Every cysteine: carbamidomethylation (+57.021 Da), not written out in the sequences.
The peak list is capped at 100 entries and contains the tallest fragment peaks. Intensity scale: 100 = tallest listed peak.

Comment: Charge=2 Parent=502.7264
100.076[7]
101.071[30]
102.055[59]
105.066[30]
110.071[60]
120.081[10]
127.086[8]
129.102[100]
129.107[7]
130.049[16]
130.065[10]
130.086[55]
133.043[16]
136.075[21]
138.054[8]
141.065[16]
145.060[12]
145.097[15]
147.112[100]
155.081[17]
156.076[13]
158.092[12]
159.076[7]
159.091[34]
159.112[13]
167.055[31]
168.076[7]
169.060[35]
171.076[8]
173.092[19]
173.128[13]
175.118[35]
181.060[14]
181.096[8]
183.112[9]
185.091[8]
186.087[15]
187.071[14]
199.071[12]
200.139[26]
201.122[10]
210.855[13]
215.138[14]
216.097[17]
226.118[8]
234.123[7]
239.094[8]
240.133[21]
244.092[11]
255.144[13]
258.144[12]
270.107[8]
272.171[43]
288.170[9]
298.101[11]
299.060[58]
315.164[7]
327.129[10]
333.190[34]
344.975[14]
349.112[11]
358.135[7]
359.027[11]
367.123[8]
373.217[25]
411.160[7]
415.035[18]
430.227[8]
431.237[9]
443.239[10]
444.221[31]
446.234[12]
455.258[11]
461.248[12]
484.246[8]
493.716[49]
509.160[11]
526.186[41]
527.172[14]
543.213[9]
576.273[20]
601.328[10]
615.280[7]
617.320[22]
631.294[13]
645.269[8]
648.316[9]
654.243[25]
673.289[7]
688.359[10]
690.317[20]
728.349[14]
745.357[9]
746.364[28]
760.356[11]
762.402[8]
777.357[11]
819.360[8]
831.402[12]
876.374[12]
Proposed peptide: QGENDQWK [99%]
Mods: none
Calculated monoisotopic mass: 1003.4359 Da
Matched intensity: 41%
Bond coverage: 7 of 7
Residues the ladder does not order: none
Matched peaks: 101.071 [a(1)], 102.055 [immonium E], 129.102 [y(1)-H2O], 130.086 [y(1)-NH3], 147.112 [y(1)], 158.092 [a(2)], 159.091 [immonium W], 168.076 [b(2)-H2O], 169.060 [b(2)-NH3], 186.087 [b(2)], 298.101 [b(3)-NH3], 333.190 [y(2)], 358.135 [internal-NDQ], 411.160 [b(4)-H2O], 443.239 [y(3)-H2O], 444.221 [y(3)-NH3], 461.248 [y(3)], 493.716 [prec-H2O++], 526.186 [b(5)-H2O], 527.172 [b(5)-NH3], 576.273 [y(4)], 654.243 [b(6)-H2O], 673.289 [y(5)-NH3], 690.317 [y(5)], 819.360 [y(6)], 876.374 [y(7)]

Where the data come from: The sample was sourced from Actinia fragacea. Experimental condition: extract: SDT buffer protein extract, trypsin digest. Proteins were proteolysed with trypsin. Mass spectrometer used: Q Exactive HF.